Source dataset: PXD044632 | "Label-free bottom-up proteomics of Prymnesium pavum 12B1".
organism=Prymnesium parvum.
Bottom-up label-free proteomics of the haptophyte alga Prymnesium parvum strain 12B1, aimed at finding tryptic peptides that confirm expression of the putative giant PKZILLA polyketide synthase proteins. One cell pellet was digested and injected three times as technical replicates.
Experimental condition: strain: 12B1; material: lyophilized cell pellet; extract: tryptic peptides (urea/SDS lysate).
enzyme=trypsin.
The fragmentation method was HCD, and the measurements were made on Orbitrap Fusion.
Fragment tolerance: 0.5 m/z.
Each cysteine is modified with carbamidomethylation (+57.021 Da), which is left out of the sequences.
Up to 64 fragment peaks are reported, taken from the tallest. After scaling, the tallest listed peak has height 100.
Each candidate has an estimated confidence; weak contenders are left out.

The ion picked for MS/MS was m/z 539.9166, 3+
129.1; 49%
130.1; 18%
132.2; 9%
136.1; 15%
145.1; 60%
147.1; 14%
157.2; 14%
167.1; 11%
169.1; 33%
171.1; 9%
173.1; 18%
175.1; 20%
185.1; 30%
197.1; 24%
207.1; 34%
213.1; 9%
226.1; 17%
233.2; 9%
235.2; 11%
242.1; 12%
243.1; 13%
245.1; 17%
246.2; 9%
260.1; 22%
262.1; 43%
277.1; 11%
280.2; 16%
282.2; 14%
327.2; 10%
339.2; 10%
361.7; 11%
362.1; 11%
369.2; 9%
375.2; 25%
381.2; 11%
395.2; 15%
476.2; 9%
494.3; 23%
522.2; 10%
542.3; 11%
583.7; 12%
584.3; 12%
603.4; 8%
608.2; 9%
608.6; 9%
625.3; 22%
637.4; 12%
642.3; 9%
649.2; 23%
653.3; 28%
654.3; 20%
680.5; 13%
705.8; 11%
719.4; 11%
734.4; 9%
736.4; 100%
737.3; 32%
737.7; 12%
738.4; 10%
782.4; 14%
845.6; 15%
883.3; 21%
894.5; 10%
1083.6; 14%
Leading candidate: SGDEM(+15.99)TSLKDYISR
Chance of being right: 0.99
Molecular formula: C66H108N18O27S
Theoretical neutral mass: 1616.7352 Da
Mass error: -4.5 ppm
Backbone bonds with an ion: 8 of 13
Neutral mass: 1616.728 Da
Order not shown by the fragments: S1-G2, E4-M5, T6-S7, L8-K9, D10-Y11
Peak labels: 136.1: imm. Y, 145.1: b2, 175.1: y1, 260.1: b3, 262.1: y2, 375.2: y3, 542.3: y9++, 653.3: y5, 894.5: y7